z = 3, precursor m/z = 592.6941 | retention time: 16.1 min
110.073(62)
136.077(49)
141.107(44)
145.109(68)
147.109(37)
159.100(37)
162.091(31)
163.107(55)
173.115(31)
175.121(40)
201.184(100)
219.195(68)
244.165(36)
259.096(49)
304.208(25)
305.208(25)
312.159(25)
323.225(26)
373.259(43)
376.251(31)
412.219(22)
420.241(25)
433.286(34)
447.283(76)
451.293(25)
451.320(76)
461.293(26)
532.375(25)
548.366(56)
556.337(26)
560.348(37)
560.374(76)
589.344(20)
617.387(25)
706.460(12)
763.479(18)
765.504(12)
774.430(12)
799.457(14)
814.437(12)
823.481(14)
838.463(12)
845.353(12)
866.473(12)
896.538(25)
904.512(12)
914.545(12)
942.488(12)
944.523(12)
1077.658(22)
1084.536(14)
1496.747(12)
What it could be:
1. (itraq8)-AALPVGTVSGAPK(itraq8) (very high, 98%)
PTMs: an iTRAQ 8-plex tag on the N-terminus and an iTRAQ 8-plex tag on K13
Formula: C66[13C]14H138N20[15N]2O22
Theoretical neutral mass: 1775.0766 Da
Error: -9.1 ppm
Bond coverage: 7 of 12
Fragment ions: [(451.320, "y1"), (560.374, "b3"), (447.283, "b2"), (548.366, "y2"), (560.348, "y9²⁺"), (376.251, "b1"), (532.375, "a3"), (896.538, "b7-H2O"), (914.545, "b7")]

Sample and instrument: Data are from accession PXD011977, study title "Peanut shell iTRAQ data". The biological material was derived from Arachis hypogaea. Sample details: run type: fraction series; material: shell; extract: high-pH reversed-phase peptide fraction; itraq channels: mixed treatment conditions. Proteolysis was carried out with trypsin. Mass spectrometer used: TripleTOF 5600.